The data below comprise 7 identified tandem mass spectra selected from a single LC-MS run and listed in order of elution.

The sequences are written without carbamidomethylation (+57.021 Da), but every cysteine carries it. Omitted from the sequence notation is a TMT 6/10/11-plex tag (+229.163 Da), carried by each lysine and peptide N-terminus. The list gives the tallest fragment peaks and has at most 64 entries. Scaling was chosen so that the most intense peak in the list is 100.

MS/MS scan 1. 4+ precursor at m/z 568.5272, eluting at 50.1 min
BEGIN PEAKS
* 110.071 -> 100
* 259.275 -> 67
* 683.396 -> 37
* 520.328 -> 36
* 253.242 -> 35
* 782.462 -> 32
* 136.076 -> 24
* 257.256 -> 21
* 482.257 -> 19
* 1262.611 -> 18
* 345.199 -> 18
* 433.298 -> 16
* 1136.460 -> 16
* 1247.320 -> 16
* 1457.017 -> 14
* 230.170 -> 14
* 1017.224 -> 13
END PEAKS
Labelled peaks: 433.298: y(2)+ +GK, 520.328: y(3)+ +S, 683.396: y(4)+ +Y, 782.462: y(5)+ +V, 345.199: b(1)+ +D, 482.257: b(2)+ +H, 110.071: imm. H, 136.076: imm. Y, 230.170: whole tag
Candidates: {"DHSCASSSYHQVYSGK": "90%"}

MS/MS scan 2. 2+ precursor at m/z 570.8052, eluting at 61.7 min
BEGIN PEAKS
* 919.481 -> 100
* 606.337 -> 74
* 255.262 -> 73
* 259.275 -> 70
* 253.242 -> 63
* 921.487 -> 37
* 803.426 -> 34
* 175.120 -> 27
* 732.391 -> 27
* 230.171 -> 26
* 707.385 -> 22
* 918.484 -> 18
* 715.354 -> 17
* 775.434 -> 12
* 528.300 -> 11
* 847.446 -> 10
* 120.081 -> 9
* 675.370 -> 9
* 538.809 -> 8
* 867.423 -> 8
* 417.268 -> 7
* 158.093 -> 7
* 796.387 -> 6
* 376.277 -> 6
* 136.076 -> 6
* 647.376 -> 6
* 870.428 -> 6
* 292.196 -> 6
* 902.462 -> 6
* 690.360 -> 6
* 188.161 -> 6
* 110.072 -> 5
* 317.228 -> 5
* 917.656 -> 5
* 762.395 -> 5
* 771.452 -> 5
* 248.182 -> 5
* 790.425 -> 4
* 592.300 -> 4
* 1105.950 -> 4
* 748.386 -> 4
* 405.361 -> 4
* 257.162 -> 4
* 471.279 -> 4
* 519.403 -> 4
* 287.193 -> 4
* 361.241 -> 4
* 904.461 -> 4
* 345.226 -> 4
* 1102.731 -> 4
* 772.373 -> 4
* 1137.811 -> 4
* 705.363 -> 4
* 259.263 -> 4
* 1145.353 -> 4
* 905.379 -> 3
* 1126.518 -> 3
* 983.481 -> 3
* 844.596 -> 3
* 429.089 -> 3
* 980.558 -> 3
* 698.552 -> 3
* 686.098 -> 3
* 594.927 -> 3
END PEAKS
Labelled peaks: 175.120: y(1)+ +R, 345.226: y(3)+ +AV, 606.337: y(6)+ +GFG, 707.385: y(7)+ +T, 287.193: b(1)+ +G, 592.300: b(4)+ +M[Oxidation]TG, 796.387: b(6)+ +FG, 867.423: b(7)+ +A, 158.093: y(1)-NH3+, 257.162: y(2)-NH3+, 690.360: y(7)-NH3+, 790.425: y(8)-CH4SO+, 471.279: b(3)-CH4SO+, 528.300: b(4)-CH4SO+, 675.370: b(5)-CH4SO+, 732.391: b(6)-CH4SO+, 803.426: b(7)-CH4SO+, 538.809: precursor-CH4SO++, 120.081: imm. F, 230.171: whole tag
Candidates: {"GM[Oxidation]TGFGAVR": "99%"}

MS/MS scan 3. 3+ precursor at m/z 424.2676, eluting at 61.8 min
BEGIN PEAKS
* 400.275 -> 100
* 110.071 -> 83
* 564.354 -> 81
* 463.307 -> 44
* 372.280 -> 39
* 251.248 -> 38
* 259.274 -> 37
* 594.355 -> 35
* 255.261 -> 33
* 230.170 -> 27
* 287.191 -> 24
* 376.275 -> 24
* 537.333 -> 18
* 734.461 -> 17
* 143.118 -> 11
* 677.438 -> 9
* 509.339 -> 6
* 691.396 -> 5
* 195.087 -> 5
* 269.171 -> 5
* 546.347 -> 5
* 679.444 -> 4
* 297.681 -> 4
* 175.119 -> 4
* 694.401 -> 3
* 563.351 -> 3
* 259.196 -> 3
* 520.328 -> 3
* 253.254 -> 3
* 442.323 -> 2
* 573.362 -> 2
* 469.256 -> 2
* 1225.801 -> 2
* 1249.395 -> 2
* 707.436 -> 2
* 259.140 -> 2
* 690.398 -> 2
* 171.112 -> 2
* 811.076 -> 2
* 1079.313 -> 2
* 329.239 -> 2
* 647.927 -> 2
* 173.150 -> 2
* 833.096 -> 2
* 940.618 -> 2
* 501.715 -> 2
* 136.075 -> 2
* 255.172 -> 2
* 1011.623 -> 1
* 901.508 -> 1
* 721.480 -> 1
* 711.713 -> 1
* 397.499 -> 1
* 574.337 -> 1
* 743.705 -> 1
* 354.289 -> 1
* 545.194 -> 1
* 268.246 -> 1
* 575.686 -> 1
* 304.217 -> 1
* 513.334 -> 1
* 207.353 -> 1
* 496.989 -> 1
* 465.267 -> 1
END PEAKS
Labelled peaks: 376.275: y(1)+ +K, 463.307: y(2)+ +S, 564.354: y(3)+ +T, 677.438: y(4)+ +I, 734.461: y(5)+ +G, 287.191: b(1)+ +G, 400.275: b(2)+ +L, 537.333: b(3)+ +H, 269.171: b(3)++, 594.355: b(4)+ +G, 297.681: b(4)++, 707.436: b(5)+ +I, 546.347: y(3)-H2O+, 259.196: a(1)+, 372.280: a(2)+, 509.339: a(3)+, 679.444: a(5)+, 143.118: int GI-CO, 171.112: int GI, 195.087: int HG, 110.071: imm. H, 230.170: whole tag
Candidates: {"GLHGITSK": "99%"}

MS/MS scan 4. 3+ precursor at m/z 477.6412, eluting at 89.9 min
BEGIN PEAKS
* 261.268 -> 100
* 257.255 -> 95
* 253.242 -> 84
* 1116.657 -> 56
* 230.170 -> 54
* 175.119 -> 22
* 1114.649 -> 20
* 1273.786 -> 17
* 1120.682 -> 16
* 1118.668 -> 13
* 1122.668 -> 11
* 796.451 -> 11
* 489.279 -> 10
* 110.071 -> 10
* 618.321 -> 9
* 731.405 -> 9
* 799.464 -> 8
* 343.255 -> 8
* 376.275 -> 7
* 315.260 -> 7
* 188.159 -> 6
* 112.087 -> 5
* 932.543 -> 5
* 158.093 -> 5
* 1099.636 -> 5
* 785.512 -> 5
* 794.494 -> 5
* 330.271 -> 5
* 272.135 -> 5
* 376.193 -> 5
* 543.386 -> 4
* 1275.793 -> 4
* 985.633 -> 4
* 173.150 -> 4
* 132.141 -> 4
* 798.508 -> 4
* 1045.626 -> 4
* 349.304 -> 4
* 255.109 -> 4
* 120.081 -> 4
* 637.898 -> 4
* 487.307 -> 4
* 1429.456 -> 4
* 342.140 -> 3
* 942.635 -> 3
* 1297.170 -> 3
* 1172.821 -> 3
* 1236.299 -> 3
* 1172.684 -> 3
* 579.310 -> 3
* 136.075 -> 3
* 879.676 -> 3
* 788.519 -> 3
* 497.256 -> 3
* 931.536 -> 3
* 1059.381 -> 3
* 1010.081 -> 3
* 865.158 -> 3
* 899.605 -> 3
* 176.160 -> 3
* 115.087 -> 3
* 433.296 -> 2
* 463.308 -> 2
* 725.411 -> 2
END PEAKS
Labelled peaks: 175.119: y(1)+ +R, 376.193: y(3)+ +SN, 489.279: y(4)+ +I, 618.321: y(5)+ +E, 731.405: y(6)+ +I, 343.255: b(1)+ +L, 942.635: b(4)+ +KIE, 158.093: y(1)-NH3+, 272.135: y(2)-NH3+, 463.308: b(4)-NH3++, 315.260: a(1)+, 112.087: imm. R-NH3, 230.170: whole tag
Candidates: {"LKIEISNR": "90%"}

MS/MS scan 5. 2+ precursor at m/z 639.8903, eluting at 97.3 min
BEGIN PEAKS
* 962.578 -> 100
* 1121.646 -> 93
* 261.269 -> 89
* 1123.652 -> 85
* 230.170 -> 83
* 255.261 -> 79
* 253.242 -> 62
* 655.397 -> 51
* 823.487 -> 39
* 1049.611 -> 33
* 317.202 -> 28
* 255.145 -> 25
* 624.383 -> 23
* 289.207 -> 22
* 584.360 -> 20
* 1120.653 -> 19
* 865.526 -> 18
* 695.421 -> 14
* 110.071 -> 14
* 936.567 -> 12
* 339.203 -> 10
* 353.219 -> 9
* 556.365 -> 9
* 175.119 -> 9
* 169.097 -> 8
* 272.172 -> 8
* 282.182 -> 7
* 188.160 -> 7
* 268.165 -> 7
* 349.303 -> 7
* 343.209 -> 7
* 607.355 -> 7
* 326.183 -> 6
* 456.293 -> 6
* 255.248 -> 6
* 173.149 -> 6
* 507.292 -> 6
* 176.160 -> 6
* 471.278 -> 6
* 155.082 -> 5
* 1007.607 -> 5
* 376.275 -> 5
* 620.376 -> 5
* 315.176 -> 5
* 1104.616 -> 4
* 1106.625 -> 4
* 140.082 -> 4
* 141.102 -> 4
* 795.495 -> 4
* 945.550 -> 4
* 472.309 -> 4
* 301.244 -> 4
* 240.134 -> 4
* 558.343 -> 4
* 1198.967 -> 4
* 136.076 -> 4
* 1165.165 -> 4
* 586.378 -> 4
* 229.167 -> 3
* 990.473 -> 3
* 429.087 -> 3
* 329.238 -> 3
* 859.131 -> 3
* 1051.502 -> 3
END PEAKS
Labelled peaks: 175.119: y(1)+ +R, 272.172: y(2)+ +P, 343.209: y(3)+ +A, 456.293: y(4)+ +L, 624.383: y(6)+ +PA, 695.421: y(7)+ +A, 865.526: y(9)+ +GL, 962.578: y(10)+ +P, 317.202: b(1)+ +S, 471.278: b(3)+ +PG, 584.360: b(4)+ +L, 655.397: b(5)+ +A, 823.487: b(7)+ +PA, 936.567: b(8)+ +L, 1007.607: b(9)+ +A, 255.145: y(2)-NH3+, 326.183: y(3)-NH3+, 607.355: y(6)-NH3+, 945.550: y(10)-NH3+, 289.207: a(1)+, 556.365: a(4)+, 795.495: a(7)+, 240.134: int APA, 268.165: int PGL, 282.182: int LAP, 339.203: int PGLA, 353.219: int LAPA, 507.292: int PGLAPA, 230.170: whole tag
Candidates: {"SPGLAPALAPR": "99%"}

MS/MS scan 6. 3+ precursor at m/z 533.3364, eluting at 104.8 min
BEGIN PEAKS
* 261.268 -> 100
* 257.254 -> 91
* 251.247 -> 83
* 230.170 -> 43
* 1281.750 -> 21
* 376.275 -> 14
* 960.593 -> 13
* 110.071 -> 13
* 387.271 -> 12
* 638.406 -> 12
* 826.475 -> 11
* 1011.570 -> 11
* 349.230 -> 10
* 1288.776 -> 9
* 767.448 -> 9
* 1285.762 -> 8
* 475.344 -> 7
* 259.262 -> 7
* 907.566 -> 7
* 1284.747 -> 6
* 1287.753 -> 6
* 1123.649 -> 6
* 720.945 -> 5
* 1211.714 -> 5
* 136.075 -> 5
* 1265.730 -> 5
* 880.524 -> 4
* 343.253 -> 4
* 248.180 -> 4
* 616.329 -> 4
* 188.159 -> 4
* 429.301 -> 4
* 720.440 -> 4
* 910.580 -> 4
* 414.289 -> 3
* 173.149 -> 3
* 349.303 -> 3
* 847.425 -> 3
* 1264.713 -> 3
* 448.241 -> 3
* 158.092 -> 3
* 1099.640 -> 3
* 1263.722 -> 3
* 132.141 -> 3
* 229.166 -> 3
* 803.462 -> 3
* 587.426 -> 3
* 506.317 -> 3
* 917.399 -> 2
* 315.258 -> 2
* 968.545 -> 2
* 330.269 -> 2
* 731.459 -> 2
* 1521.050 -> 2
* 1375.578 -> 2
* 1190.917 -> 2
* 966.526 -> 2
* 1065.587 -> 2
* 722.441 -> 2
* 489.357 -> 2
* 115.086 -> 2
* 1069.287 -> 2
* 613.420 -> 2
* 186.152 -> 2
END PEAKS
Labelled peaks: 376.275: y(1)+ +K, 475.344: y(2)+ +V, 638.406: y(3)+ +Y, 767.448: y(4)+ +E, 880.524: y(5)+ +L, 1011.570: y(6)+ +M, 587.426: b(1)+ +K, 960.593: b(4)+ +MLE, 1123.649: b(5)+ +Y, 136.075: imm. Y, 230.170: whole tag
Candidates: {"KMLEYVK": "90%"}

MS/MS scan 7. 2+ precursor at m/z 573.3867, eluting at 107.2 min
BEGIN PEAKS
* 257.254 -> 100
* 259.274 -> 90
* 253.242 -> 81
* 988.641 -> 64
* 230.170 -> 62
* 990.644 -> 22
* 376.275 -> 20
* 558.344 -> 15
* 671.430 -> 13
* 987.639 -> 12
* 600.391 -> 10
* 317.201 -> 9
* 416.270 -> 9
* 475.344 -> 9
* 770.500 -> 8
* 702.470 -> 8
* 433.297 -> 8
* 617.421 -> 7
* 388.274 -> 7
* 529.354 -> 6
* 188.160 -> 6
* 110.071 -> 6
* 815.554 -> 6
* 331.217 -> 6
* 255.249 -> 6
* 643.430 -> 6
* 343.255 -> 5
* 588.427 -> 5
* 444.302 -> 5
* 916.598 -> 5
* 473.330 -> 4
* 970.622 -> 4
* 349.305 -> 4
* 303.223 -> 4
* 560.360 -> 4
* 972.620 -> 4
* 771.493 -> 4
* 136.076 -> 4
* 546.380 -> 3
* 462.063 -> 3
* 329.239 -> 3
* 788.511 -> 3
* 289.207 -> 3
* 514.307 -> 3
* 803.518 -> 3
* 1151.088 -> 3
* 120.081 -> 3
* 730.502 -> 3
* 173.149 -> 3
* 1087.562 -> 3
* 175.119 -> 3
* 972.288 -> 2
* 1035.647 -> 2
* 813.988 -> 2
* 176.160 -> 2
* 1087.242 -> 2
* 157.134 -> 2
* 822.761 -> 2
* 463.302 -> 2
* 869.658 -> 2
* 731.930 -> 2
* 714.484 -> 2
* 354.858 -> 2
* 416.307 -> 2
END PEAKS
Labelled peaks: 376.275: y(1)+ +K, 433.297: y(2)+ +G, 546.380: y(3)+ +L, 617.421: y(4)+ +A, 730.502: y(5)+ +I, 317.201: b(1)+ +S, 416.270: b(2)+ +V, 529.354: b(3)+ +I, 600.391: b(4)+ +A, 770.500: b(6)+ +LG, 289.207: a(1)+, 388.274: a(2)+, 230.170: whole tag
Candidates: {"SVIALGK": "90%"}

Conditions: The sample analysed here came from Mytilus galloprovincialis. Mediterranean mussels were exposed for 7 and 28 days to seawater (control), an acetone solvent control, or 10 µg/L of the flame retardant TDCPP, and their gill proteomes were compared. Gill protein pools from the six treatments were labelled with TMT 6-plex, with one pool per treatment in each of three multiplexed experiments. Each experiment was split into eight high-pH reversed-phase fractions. Gill proteins extracted in urea/thiourea/CHAPS, pooled (4 gills), acetone-precipitated, reduced, alkylated, trypsin-digested, TMT6plex-labelled, high-pH reversed-phase fractionated (8 fractions); nanoLC-MS/MS on an LTQ Orbitrap Elite. Recorded for this sample: run type: fraction series; material: gills; mixed conditions: control, solvent control (acetone) and TDCPP 10 µg/L at 7 and 28 days; extract: high pH reversed-phase peptide fraction; fraction: fraction 7. The proteins had been digested by trypsin. Source instrument: LTQ Orbitrap Elite.